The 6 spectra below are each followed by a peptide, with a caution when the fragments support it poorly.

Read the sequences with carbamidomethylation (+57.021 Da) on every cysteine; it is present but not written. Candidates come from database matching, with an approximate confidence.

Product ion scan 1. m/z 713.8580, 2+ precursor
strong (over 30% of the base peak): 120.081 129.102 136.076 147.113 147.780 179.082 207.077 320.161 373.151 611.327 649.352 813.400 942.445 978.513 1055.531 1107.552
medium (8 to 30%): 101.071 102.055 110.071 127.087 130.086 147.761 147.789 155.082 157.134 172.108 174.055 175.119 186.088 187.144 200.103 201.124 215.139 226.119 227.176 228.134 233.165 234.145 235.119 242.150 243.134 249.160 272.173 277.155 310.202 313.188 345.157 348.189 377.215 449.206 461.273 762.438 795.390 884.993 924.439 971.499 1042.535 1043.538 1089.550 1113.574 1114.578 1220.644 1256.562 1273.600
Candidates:
- [Acetyl]-YLESEISTINSK with an M+1 precursor - 99%
Cleavages seen: 9 of 11
Precursor neutral mass: 1425.701 Da (M+1 peak)
Ions assigned: 129.102 [y1-H2O], 136.076 [Y immonium], 978.513 [y9], 147.113 [y1], 649.352 [y6], 1107.552 [y10], 348.189 [y3], 762.438 [y7], 461.273 [y4], 102.055 [E immonium], 130.086 [y1-NH3], 1220.644 [y11], 1089.550 [y10-H2O], 234.145 [y2]

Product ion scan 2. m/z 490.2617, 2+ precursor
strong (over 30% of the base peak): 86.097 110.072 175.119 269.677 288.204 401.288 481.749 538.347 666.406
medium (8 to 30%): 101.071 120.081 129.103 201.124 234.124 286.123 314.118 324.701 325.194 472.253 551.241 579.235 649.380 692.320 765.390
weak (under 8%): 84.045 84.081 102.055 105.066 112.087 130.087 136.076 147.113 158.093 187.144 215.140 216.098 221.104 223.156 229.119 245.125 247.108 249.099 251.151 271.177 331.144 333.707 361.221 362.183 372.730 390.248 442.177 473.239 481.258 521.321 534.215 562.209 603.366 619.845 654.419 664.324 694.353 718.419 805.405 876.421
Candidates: not identified
Precursor neutral mass: 978.509 Da

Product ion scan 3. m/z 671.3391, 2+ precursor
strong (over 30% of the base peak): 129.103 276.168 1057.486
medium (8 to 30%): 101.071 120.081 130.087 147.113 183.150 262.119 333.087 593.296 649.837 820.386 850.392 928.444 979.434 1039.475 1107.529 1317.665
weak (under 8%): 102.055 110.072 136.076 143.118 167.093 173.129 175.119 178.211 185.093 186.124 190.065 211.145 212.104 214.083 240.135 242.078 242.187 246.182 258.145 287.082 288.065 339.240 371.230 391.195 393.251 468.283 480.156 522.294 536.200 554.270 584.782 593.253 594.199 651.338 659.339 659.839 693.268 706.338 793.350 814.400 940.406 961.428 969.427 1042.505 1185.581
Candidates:
- [Acetyl]-IKENYEEFVK with an M+1 precursor - 99%
Cleavages seen: 9 of 9
Precursor neutral mass: 1340.664 Da (M+1 peak)
Ions assigned: 129.103 [y1-H2O], 1057.486 [y8], 120.081 [F immonium], 593.296 [y9(2+)], 147.113 [y1], 928.444 [y7], 130.087 [y1-NH3], 1039.475 [y8-H2O], 393.251 [y3], 136.076 [Y immonium], 1185.581 [y9], 814.400 [y6], 102.055 [E immonium], 246.182 [y2], 536.200 [int. ENYE], 522.294 [y4], 651.338 [y5], 584.782 [y9-NH3(2+)]

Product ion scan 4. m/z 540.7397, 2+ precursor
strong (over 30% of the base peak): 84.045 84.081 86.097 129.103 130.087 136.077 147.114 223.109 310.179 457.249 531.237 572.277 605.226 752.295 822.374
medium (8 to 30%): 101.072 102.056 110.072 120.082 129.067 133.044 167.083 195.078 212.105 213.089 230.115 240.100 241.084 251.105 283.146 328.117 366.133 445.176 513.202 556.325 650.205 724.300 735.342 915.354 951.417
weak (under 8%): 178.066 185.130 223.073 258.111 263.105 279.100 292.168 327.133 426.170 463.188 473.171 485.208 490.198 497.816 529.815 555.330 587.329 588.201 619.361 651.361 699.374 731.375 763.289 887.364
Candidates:
- QESYN[Deamidated]FYK with an M+1 precursor - 99%
Cleavages seen: 7 of 7
Precursor neutral mass: 1079.465 Da (M+1 peak)
Ions assigned: 136.077 [Y immonium], 572.277 [y4], 822.374 [y6], 129.103 [y1-H2O], 147.114 [y1], 531.237 [parent-H2O(2+)], 605.226 [b5-H2O], 310.179 [y2], 457.249 [y3], 84.045 [E-H2O immonium], 84.081 [K-NH3 immonium], 130.087 [y1-NH3], 752.295 [b6-H2O], 223.109 [int. SY-CO], 366.133 [int. SYN[Deamidated]], 735.342 [y5], 241.084 [b2-NH3], 120.082 [F immonium], 240.100 [b2-H2O], 101.072 [a1], 230.115 [a2], 102.056 [E immonium], 915.354 [b7-H2O], 328.117 [b3-NH3], 251.105 [int. SY], 951.417 [y7], 513.202 [int. SYN[Deamidated]F], 263.105 [int. N[Deamidated]F], 258.111 [b2], 426.170 [int. YN[Deamidated]F], 292.168 [y2-H2O], 279.100 [int. YN[Deamidated]], 327.133 [b3-H2O], 490.198 [b4-H2O]

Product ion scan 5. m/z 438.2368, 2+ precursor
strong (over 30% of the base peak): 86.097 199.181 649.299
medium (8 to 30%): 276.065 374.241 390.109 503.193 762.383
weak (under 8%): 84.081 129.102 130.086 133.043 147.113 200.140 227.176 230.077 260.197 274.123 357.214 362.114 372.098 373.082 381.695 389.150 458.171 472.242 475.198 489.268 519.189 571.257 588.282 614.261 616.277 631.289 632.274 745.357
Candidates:
- IICDNLK - 99%
Cleavages seen: 6 of 6
Precursor neutral mass: 874.459 Da
Ions assigned: 86.097 [L/I immonium], 649.299 [y5], 199.181 [a2], 390.109 [int. CDN], 762.383 [y6], 503.193 [int. ICDN], 276.065 [int. CD], 374.241 [y3], 489.268 [y4], 632.274 [y5-NH3], 260.197 [y2], 147.113 [y1], 133.043 [C(cam) immonium], 227.176 [b2], 129.102 [y1-H2O], 357.214 [y3-NH3], 616.277 [b5], 274.123 [int. IC], 84.081 [K-NH3 immonium], 631.289 [y5-H2O], 588.282 [a5], 230.077 [int. DN], 130.086 [y1-NH3], 472.242 [y4-NH3], 389.150 [int. ICD], 381.695 [y6(2+)], 745.357 [y6-NH3]

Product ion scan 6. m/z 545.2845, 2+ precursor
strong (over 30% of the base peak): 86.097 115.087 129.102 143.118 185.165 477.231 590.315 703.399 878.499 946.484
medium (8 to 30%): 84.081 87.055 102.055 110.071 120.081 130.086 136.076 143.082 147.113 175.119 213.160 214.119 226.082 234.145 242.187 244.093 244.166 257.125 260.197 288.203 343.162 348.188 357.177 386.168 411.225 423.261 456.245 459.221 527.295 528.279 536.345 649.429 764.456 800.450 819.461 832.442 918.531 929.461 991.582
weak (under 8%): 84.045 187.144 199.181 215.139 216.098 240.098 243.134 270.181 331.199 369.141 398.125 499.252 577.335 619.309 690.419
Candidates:
- [Acetyl]-VN[Deamidated]ELIENSK with an M+1 precursor - 55%
- [Acetyl]-VNELIENSK with an M+2 precursor - 35%
Either deamidation, or the instrument picked a heavier isotope.
Precursor neutral mass: 1088.554 Da (M+1 peak)
Ions assigned (best match): 86.097 [L/I immonium], 590.315 [y5], 129.102 [y1-H2O], 703.399 [y6], 477.231 [y4], 147.113 [y1], 84.081 [K-NH3 immonium], 348.188 [y3], 832.442 [y7], 459.221 [y4-H2O], 357.177 [int. IEN], 234.145 [y2], 130.086 [y1-NH3], 102.055 [E immonium], 929.461 [y8-H2O], 87.055 [N immonium], 84.045 [E-H2O immonium]

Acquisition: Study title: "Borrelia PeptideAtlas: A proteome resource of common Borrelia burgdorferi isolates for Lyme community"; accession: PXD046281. Sample species: Borreliella burgdorferi. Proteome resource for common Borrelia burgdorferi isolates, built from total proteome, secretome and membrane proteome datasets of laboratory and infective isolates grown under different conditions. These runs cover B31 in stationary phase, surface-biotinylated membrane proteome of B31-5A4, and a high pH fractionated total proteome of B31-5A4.